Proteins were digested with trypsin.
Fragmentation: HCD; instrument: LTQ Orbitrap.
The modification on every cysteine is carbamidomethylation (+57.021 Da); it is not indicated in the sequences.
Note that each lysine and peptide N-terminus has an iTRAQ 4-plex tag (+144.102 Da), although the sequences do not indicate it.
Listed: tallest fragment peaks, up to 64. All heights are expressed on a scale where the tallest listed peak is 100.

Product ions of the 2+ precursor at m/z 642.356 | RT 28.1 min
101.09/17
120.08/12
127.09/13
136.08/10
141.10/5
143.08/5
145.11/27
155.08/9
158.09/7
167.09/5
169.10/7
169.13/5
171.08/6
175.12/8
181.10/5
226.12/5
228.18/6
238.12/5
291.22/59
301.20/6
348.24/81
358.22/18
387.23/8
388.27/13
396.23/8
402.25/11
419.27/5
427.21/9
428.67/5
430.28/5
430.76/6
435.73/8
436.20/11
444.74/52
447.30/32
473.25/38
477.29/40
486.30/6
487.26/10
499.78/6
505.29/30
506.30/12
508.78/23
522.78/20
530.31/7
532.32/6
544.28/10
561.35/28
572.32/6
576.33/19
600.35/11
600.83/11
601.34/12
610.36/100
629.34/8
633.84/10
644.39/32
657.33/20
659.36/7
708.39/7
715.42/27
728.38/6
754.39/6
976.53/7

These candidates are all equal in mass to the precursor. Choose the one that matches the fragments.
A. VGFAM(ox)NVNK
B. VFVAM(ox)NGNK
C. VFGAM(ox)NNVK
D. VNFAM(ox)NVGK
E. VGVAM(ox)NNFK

Choice D (VNFAM(ox)NVGK). Matched fragment ions of the b and y series: 2 for A, 4 for B, 1 for C, 8 for D and 2 for E.

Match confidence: 99%
Peak annotations: 610.36 -> precursor-CH4SO(2+) | 348.24 -> y2 | 291.22 -> y1 | 477.29 -> a3 | 447.30 -> y3 | 644.39 -> y5-CH4SO | 505.29 -> b3 | 561.35 -> y4 | 715.42 -> y6-CH4SO | 145.11 -> intact tag | 576.33 -> b4 | 358.22 -> b2 | 120.08 -> F immonium | 633.84 -> precursor-NH3(2+) | 976.53 -> y8-CH4SO | 659.36 -> b5-CH4SO | 708.39 -> y5 | 430.28 -> y3-NH3